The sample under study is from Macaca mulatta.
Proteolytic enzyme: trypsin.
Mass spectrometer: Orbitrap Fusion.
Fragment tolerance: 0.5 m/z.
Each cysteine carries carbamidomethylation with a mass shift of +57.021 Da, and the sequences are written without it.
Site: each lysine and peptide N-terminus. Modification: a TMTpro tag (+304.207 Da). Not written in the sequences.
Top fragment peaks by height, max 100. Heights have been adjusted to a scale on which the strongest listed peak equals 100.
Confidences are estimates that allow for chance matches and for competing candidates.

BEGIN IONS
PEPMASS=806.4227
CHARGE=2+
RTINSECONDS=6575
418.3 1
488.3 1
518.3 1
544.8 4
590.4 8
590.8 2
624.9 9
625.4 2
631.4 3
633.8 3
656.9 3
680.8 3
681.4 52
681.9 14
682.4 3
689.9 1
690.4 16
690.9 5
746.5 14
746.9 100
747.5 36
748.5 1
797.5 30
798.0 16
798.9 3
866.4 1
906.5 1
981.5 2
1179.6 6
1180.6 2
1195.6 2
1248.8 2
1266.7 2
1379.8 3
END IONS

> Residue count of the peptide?
Peptide length = 11 residues.

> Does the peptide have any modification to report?
No modifications to list.

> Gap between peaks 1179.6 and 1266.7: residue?
Between the peaks lies a gap of 87.1, matching serine (S), for which the residue mass is 87.0.

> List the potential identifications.
- NVLDCCISLLT - 99%

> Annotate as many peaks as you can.
b3	631.4
b4	746.5
b5	906.5
b7	1179.6
b8	1266.7
b9	1379.8
b8-H2O	1248.8
prec-H2O++	797.5
b7 13C	1180.6

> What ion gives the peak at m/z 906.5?
The annotation at m/z 906.5 is b5, which stands for the first 5 residues (NVLDC), charge 1+.

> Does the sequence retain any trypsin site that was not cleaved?
Zero missed sites.

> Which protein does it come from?
Protein-glutamine gamma-glutamyltransferase 4 (TGM4, A0A5F8AHV0), residues 187 to 197; number of other genes with the same peptide: 1.